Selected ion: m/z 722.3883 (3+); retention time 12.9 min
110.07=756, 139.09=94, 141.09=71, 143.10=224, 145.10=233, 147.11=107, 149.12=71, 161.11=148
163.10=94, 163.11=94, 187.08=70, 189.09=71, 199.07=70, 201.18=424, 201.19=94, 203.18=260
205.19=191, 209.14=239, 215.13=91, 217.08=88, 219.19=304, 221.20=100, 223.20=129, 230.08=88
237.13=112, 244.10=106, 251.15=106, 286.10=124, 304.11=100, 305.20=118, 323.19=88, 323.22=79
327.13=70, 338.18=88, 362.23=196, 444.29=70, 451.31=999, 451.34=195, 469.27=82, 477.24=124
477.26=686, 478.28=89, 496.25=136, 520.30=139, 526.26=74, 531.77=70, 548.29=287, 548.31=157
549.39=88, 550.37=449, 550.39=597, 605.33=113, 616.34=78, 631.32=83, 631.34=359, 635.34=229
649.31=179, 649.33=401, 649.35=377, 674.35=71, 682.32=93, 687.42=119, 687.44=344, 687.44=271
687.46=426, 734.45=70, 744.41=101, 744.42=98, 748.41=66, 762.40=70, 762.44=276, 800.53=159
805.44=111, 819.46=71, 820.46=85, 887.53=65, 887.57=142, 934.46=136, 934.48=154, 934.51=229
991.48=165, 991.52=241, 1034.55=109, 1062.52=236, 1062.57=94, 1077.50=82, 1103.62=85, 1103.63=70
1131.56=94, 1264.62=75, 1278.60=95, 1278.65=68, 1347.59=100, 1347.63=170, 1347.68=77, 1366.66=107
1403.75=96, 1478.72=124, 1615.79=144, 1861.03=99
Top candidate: (itraq8)-GDATLGDGASESLHVK(itraq8) (very strong, 99%)
Modifications: an iTRAQ 8-plex tag on the N-terminus and an iTRAQ 8-plex tag on K16; Formula: C78[13C]14H153N25[15N]2O32; Calculated monoisotopic mass: 2164.1585 Da; Intensity explained: 44%; Bond coverage: 14 of 15; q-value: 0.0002; Neutral mass: 2164.143 Da
Annotation:
451.31,y1 +K(itraq8)
550.39,y2 +V
687.44,y3 +H
800.53,y4 +L
887.57,y5 +S
444.29,y5++
1103.63,y7 +SE
616.34,y9++ +GA
1403.75,y11 +GD
362.23,b1 +(itraq8)-G
477.26,b2 +D
548.29,b3 +A
649.35,b4 +T
762.44,b5 +L
819.46,b6 +G
934.48,b7 +D
991.48,b8 +G
1062.52,b9 +A
1278.60,b11 +SE
1478.72,b13 +SL
1615.79,b14 +H
631.34,b4-H2O
744.42,b5-H2O
1131.56,b10-H2O
1347.63,b12-H2O
520.30,a3
217.08,SE internal
251.15,LH internal
286.10,SES-H2O internal
304.11,SES internal
338.18,SLH internal
110.07,imm H

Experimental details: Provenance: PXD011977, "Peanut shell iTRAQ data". The sample was prepared from Arachis hypogaea. Sample details: run type: fraction series; material: shell; extract: high-pH reversed-phase peptide fraction; itraq channels: mixed treatment conditions. The peptides come from proteins digested with trypsin. The spectra were recorded on TripleTOF 5600.